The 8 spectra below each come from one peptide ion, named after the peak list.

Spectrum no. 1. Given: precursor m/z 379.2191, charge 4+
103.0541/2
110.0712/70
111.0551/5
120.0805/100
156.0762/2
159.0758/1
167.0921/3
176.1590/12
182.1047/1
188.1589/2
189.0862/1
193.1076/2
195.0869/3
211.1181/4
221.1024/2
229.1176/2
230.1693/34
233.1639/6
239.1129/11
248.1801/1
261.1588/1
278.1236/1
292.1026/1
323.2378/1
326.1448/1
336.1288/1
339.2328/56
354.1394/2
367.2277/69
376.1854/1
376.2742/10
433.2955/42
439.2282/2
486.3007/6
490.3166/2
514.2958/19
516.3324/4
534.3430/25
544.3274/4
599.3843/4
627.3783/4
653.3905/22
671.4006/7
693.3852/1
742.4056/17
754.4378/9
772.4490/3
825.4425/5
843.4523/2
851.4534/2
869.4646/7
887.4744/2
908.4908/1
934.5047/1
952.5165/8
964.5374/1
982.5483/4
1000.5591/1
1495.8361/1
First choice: [TMT6plex]-HFLDTHTGK[TMT6plex] (0.99)
Annotated peaks:
immonium H	110.0712
immonium F	120.0805
int(TG)	159.0758
int(TH-CO)	211.1181
int(TH-H2O)	221.1024
int(LD)	229.1176
cleaved tag	230.1693
int(FL-CO)	233.1639
int(TH)	239.1129
int(FL)	261.1588
int(DTH-H2O)	336.1288
a1	339.2328
int(DTH)	354.1394
b1	367.2277
int(FLD)	376.1854
y1	376.2742
y2	433.2955
a2	486.3007
b2	514.2958
y3-H2O	516.3324
y3	534.3430
a3	599.3843
b3	627.3783
y4-H2O	653.3905
y4	671.4006
b4	742.4056
y5-H2O	754.4378
y5	772.4490
b5-H2O	825.4425
b5	843.4523
y6-H2O	869.4646
y6	887.4744
y7-H2O	982.5483
y7	1000.5591

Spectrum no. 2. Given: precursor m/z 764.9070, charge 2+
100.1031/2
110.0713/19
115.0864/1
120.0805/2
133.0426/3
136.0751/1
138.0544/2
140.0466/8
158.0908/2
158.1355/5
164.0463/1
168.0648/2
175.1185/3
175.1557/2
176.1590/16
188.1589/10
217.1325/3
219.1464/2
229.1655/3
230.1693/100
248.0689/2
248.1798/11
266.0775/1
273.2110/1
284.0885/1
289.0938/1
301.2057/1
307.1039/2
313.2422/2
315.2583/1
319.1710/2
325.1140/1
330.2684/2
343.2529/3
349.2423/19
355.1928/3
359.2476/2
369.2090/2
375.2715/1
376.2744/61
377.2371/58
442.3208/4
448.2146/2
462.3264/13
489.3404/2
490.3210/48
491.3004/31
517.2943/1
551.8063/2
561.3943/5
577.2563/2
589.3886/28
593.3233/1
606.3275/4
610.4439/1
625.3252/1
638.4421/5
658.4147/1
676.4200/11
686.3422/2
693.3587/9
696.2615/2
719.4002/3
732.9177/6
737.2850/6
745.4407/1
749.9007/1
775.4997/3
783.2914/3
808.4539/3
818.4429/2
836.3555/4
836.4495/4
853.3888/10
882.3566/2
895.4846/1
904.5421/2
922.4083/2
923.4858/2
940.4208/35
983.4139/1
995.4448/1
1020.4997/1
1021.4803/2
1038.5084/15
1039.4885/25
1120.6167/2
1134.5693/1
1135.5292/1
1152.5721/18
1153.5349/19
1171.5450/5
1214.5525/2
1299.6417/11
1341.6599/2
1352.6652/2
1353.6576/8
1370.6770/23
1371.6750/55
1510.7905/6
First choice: [TMT6plex]-FIVSC[Carbamidomethyl]SDDK[TMT6plex] (0.99)
Annotated peaks:
immonium F	120.0805
immonium C(cam)	133.0426
cleaved tag	230.1693
int(SC[Carbamidomethyl])	248.0689
a1	349.2423
y1-NH3	359.2476
y1	376.2744
b1	377.2371
a2	462.3264
b2	490.3210
y2	491.3004
a3	561.3943
b3	589.3886
y3	606.3275
b4-H2O	658.4147
b4	676.4200
y4	693.3587
a5	808.4539
b5-H2O	818.4429
y5-NH3	836.3555
b5	836.4495
y5	853.3888
a6	895.4846
y6-H2O	922.4083
b6	923.4858
y6	940.4208
b7-H2O	1020.4997
y7-H2O	1021.4803
b7	1038.5084
y7	1039.4885
y8-H2O	1134.5693
b8-H2O	1135.5292
y8	1152.5721
b8	1153.5349

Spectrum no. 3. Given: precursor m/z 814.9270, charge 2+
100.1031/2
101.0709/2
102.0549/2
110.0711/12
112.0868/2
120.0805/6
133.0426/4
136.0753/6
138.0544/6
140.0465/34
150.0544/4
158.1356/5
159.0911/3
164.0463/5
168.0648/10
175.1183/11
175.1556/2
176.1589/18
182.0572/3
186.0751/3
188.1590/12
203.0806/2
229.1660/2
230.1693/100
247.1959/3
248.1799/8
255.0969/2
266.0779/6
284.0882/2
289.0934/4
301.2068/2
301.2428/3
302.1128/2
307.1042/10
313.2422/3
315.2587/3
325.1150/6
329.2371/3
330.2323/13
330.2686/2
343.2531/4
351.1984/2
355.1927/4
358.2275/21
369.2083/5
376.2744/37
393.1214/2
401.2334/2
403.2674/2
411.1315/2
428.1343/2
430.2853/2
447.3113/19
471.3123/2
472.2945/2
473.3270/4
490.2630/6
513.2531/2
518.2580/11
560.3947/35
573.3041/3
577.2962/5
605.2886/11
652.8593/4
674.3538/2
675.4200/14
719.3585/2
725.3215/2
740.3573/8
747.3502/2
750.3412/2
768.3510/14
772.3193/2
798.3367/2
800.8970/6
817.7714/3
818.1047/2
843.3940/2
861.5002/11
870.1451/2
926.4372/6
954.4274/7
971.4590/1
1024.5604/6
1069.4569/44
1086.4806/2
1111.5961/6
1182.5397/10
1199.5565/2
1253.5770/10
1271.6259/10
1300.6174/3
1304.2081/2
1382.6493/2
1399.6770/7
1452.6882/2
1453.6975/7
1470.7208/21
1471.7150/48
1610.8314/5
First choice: [TMT6plex]-QC[Carbamidomethyl]SYWDLAK[TMT6plex] (0.99)
Annotated peaks:
immonium Q	101.0709
immonium C(cam)	133.0426
immonium Y	136.0753
immonium W	159.0911
cleaved tag	230.1693
a1	330.2323
b1	358.2275
y1	376.2744
int(C[Carbamidomethyl]SY-H2O)	393.1214
int(C[Carbamidomethyl]SY)	411.1315
y2-NH3	430.2853
y2	447.3113
a2	490.2630
b2	518.2580
y3	560.3947
a3	577.2962
b3	605.2886
y4	675.4200
a4	740.3573
b4-H2O	750.3412
b4	768.3510
y5	861.5002
a5	926.4372
b5	954.4274
y6	1024.5604
b6	1069.4569
y7	1111.5961
b7	1182.5397
b8	1253.5770
y8	1271.6259

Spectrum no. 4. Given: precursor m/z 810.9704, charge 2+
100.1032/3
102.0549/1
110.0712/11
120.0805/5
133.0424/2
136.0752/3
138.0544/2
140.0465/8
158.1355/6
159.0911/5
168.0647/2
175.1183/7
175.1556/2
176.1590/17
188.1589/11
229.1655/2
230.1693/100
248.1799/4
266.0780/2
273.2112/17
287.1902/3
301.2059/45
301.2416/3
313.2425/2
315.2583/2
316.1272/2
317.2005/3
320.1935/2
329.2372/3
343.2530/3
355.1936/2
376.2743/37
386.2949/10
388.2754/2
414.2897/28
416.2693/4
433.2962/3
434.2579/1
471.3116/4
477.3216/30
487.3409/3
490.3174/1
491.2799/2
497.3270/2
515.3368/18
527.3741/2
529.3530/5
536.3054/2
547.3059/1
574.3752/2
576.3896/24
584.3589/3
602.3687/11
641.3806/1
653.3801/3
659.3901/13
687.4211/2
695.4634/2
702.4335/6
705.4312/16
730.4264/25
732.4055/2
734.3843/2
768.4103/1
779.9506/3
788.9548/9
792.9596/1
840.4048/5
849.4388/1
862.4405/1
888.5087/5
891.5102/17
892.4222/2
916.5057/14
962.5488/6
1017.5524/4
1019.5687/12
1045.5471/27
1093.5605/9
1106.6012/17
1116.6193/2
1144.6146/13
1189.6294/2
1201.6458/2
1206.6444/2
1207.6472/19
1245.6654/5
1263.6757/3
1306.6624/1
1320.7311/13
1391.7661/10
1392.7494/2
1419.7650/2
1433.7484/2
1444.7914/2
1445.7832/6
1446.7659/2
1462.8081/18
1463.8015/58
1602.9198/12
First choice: [TMT6plex]-ALTSGAWEVTK[TMT6plex] (0.99)
Annotated peaks:
immonium E	102.0549
immonium W	159.0911
cleaved tag	230.1693
a1	273.2112
b1	301.2059
int(WE)	316.1272
y1	376.2743
a2	386.2949
b2	414.2897
y2	477.3216
a3	487.3409
b3-H2O	497.3270
b3	515.3368
a4	574.3752
y3	576.3896
b4-H2O	584.3589
b4	602.3687
b5-H2O	641.3806
b5	659.3901
y4-H2O	687.4211
a6	702.4335
y4	705.4312
b6	730.4264
a7	888.5087
y5	891.5102
b7	916.5057
y6	962.5488
a8	1017.5524
y7	1019.5687
b8	1045.5471
y8	1106.6012
a9	1116.6193
b9	1144.6146
y9-H2O	1189.6294
y9	1207.6472
b10	1245.6654
y10	1320.7311

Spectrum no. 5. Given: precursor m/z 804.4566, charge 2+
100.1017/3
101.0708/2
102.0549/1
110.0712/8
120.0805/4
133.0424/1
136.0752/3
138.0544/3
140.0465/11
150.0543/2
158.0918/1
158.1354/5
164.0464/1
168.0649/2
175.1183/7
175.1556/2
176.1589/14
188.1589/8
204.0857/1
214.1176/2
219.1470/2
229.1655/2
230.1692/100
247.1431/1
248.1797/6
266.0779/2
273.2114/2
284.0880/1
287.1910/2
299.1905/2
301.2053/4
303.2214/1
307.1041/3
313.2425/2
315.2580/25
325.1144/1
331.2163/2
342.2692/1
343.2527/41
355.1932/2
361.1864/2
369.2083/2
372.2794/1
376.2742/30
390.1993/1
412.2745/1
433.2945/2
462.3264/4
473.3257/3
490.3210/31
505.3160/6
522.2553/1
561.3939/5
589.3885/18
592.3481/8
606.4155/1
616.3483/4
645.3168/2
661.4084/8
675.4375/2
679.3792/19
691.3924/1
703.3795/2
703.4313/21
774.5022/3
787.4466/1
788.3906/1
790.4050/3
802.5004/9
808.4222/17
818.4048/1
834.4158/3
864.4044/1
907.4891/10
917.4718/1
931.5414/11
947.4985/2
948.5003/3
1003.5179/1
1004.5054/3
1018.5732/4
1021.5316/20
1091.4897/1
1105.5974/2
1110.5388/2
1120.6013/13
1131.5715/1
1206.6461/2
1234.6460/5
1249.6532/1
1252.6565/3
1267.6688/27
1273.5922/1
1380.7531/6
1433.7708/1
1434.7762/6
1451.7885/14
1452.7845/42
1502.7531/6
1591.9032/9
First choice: [TMT6plex]-TGLDSMIPSTK[TMT6plex] (0.90)
Annotated peaks:
cleaved tag	230.1692
a1	303.2214
b1	331.2163
y1	376.2742
a3	473.3257
b4	616.3483
y4	661.4084
b5	703.3795
y5	774.5022
b6	834.4158
b7	947.4985
b9	1131.5715

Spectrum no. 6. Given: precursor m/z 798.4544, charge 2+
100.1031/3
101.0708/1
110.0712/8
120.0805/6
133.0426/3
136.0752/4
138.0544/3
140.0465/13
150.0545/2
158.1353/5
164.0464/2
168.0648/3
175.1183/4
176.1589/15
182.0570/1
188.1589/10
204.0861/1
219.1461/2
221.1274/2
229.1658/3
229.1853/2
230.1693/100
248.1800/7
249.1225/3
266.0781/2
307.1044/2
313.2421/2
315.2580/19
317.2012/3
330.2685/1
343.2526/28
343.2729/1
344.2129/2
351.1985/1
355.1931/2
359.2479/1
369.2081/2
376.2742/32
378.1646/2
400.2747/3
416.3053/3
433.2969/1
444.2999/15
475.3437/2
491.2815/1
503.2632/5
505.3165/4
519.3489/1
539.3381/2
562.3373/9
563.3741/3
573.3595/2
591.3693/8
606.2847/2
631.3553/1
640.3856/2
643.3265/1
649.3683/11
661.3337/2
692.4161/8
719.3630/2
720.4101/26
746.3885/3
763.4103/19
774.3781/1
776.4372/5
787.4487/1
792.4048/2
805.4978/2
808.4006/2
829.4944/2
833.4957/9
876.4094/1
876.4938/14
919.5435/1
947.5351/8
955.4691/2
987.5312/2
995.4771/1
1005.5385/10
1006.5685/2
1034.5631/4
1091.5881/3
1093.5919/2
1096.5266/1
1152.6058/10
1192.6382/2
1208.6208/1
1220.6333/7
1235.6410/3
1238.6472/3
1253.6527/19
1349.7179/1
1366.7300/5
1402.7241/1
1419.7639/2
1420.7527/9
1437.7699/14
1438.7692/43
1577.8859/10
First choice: [TMT6plex]-LTFEINSGEK[TMT6plex] (0.99)
Annotated peaks:
immonium F	120.0805
int(TF-CO)	221.1274
cleaved tag	230.1693
int(TF)	249.1225
a1	315.2580
b1	343.2526
y1-NH3	359.2479
y1	376.2742
int(TFE)	378.1646
a2	416.3053
b2	444.2999
y2	505.3165
y3	562.3373
a3	563.3741
b3-H2O	573.3595
b3	591.3693
y4-H2O	631.3553
y4	649.3683
a4	692.4161
b4	720.4101
y5-NH3	746.3885
y5	763.4103
a5	805.4978
b5	833.4957
y6	876.4938
a6	919.5435
b6	947.5351
y7-H2O	987.5312
y7	1005.5385
a7	1006.5685
b7	1034.5631
b8	1091.5881
y8	1152.6058
a9	1192.6382
b9	1220.6333
y9-H2O	1235.6410
y9	1253.6527

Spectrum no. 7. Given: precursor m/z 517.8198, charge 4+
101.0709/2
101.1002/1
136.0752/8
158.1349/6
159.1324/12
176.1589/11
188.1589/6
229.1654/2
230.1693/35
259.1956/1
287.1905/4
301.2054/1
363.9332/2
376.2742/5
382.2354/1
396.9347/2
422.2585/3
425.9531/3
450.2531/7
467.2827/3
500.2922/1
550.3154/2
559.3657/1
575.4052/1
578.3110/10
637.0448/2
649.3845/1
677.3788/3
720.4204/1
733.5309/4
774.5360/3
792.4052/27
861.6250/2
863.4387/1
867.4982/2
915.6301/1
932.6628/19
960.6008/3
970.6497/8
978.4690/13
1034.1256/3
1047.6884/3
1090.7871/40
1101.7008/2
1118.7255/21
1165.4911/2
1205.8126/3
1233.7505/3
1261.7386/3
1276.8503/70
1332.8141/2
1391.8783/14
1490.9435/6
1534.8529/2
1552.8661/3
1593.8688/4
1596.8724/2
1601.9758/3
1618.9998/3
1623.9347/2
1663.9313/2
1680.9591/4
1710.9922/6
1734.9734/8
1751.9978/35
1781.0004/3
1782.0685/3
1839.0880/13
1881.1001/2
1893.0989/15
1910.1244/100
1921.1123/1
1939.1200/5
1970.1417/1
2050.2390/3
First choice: [TMT6plex]-GYQVDADK[TMT6plex]K[TMT6plex]K[TMT6plex] (0.99)
Annotated peaks:
immonium Q	101.0709
immonium Y	136.0752
cleaved tag	230.1693
a1	259.1956
b1	287.1905
y1	376.2742
a2	422.2585
b2	450.2531
a3	550.3154
b3	578.3110
a4	649.3845
b4	677.3788
y2	733.5309
b5	792.4052
b6	863.4387
b7	978.4690
y3	1090.7871
y4	1205.8126
y5	1276.8503
y6	1391.8783
y7	1490.9435
y8-NH3	1601.9758
y8	1618.9998
y9	1782.0685

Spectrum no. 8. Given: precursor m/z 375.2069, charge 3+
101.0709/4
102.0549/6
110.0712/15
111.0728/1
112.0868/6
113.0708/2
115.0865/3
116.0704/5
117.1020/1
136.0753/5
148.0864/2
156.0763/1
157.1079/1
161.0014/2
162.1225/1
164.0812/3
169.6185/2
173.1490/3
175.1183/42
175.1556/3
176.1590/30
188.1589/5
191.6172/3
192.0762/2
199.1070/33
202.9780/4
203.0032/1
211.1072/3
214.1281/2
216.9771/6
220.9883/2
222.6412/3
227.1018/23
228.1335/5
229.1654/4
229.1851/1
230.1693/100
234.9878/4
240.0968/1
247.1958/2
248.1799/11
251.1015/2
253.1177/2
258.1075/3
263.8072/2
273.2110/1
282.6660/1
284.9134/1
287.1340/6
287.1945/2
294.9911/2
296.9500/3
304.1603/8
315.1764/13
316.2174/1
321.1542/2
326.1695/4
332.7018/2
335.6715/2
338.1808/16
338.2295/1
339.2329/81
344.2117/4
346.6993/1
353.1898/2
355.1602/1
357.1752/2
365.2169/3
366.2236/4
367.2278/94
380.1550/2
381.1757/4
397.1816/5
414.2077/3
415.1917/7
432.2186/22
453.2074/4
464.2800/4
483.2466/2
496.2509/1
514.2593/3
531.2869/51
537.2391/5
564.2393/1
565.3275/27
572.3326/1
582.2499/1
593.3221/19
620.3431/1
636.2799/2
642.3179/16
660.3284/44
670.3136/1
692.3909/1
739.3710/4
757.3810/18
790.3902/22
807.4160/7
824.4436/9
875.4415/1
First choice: [TMT6plex]-HPEVQER (0.99)
Annotated peaks:
immonium Q	101.0709
immonium E	102.0549
immonium H	110.0712
immonium H iso1	111.0728
immonium R-NH3	112.0868
y1-H2O	157.1079
y1	175.1183
int(PE-CO)	199.1070
int(PE)	227.1018
int(VQ)	228.1335
cleaved tag	230.1693
int(QE-H2O)	240.0968
int(QE)	258.1075
y2-NH3	287.1340
y2	304.1603
int(PEV)	326.1695
a1	339.2329
b4++	346.6993
int(EVQ)	357.1752
b1	367.2278
y3-H2O	414.2077
y3-NH3	415.1917
y3	432.2186
b2	464.2800
y4-NH3	514.2593
y4	531.2869
a3	565.3275
b3	593.3221
y5-H2O	642.3179
y5	660.3284
b4	692.3909
y6-H2O	739.3710
y6	757.3810

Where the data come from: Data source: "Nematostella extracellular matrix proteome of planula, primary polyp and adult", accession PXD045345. The sample was prepared from Nematostella vectensis. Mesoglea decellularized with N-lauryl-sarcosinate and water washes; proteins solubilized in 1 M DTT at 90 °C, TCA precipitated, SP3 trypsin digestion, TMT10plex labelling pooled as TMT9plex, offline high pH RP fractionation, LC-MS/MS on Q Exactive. The proteins were cleaved with trypsin. Instrument of acquisition: Q Exactive.